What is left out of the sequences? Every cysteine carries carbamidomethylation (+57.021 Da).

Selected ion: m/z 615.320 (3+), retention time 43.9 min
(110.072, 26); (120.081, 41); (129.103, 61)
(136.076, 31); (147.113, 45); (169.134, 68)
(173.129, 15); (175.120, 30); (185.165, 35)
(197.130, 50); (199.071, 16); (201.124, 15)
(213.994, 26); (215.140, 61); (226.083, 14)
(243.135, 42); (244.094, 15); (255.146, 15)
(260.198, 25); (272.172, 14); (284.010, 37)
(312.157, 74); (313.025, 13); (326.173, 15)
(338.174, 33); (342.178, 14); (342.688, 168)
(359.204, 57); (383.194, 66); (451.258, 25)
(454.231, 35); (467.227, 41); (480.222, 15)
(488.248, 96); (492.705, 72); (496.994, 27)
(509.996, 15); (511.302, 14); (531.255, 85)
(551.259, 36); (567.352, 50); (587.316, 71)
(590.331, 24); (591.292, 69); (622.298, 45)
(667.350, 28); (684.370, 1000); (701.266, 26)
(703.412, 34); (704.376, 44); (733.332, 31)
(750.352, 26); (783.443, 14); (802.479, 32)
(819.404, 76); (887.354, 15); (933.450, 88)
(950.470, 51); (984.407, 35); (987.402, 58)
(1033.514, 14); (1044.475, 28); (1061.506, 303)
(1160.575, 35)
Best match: [Gln->pyro-Glu]-QSIAAHLDNQVPVESPR (secure)
Mods: cyclisation to pyroglutamate on the N-terminus; Chemical formula: C79H126N24O27; Monoisotopic mass: 1842.9224 Da; Species: Homo sapiens; Measured neutral mass: 1842.938 Da
Peak assignments: 110.072 is immonium H, 169.134 is internal VP-CO, 173.129 is internal SI-CO, 175.120 is y1, 197.130 is internal VP, 199.071 is b2, 201.124 is internal SI, 255.146 is y2-NH3, 272.172 is y2, 312.157 is b3, 326.173 is internal PVE, 342.178 is y3-NH3, 342.688 is y6++, 359.204 is y3, 383.194 is b4, 454.231 is b5, 467.227 is b9++, 480.222 is internal HLDN, 488.248 is y4, 531.255 is b10++, 587.316 is y5, 591.292 is b6, 667.350 is y6-NH3, 684.370 is y6, 704.376 is b7, 783.443 is y7, 819.404 is b8, 933.450 is b9, 1033.514 is a10, 1044.475 is b10-NH3, 1061.506 is b10, 1160.575 is b11

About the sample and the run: The biological source of the sample is Homo sapiens. Proteolysis was carried out with trypsin. Tandem mass spectra were obtained by HCD.